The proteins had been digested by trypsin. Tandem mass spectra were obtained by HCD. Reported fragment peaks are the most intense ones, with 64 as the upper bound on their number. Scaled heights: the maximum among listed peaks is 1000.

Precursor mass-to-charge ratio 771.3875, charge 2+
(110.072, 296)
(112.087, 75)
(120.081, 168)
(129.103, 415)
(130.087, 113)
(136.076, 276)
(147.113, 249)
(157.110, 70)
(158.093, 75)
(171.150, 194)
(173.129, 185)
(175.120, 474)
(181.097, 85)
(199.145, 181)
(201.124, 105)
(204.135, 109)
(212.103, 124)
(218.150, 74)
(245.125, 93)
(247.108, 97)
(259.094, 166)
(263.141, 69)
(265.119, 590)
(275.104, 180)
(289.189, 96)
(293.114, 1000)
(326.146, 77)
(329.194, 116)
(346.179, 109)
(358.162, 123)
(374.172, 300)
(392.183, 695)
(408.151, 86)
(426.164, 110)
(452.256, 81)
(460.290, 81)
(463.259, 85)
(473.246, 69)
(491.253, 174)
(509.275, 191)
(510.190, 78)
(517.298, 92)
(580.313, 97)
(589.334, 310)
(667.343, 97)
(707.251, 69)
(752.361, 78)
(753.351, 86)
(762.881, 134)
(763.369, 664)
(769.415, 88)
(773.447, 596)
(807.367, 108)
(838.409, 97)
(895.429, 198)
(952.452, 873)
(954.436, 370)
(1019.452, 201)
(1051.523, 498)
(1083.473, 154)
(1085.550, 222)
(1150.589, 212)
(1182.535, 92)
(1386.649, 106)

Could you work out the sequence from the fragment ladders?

The precursor appears at m/z 771.3875 with charge 2+; its neutral mass is 1540.760 Da.

y ladder (C-terminus first), start = water + proton (19.018):
y1 147.113: +128.095 = K
y2 218.150: +71.037 = A
y3 289.189: +71.039 = A
y4 452.256: +163.067 = Y
y5 509.275: +57.019 = G
y6 580.313: +71.038 = A
y7 667.343: +87.030 = S
y9 838.409: +171.066 = tentatively G + N, order unknown
y10 895.429: +57.020 = G
y11 952.452: +57.023 = G
y12 1051.523: +99.071 = V
y13 1150.589: +99.066 = V
From the last y ion up to MH+: 391.18 = a gap (residues unknown)

The b ladder begins at 1.007 (a proton) and is read from the N-terminus:
b2 293.114: +292.107 = tentatively E + Y, order unknown
b3 392.183: +99.069 = V
b4 491.253: +99.070 = V

These steps get as far as <gap 292.107>VVVGG<gap 171.066>SAGYAAK, leaving the gaps open.

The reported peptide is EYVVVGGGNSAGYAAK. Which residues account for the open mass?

292.107 Da is EY, whose residues add up to 292.106.
171.066 Da is GN, whose residues add up to 171.064.
Whole peptide: calculated 1540.752 Da, measured 1540.760.

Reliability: 90%
Matched peaks: 129.103: y1-18; 130.087: y1-17; 136.076: imm(Y); 147.113: y1; 171.150: int VV-28; 199.145: int VV; 201.124: y2-17; 218.150: y2; 263.141: int YV; 265.119: a2; 275.104: b2-18; 289.189: y3; 293.114: b2; 374.172: b3-18; 392.183: b3; 452.256: y4; 463.259: a4; 473.246: b4-18; 491.253: b4; 509.275: y5; 580.313: y6; 667.343: y7; 762.881: parent-17^2+; 763.369: y8-18; 838.409: y9; 895.429: y10; 952.452: y11; 1051.523: y12; 1150.589: y13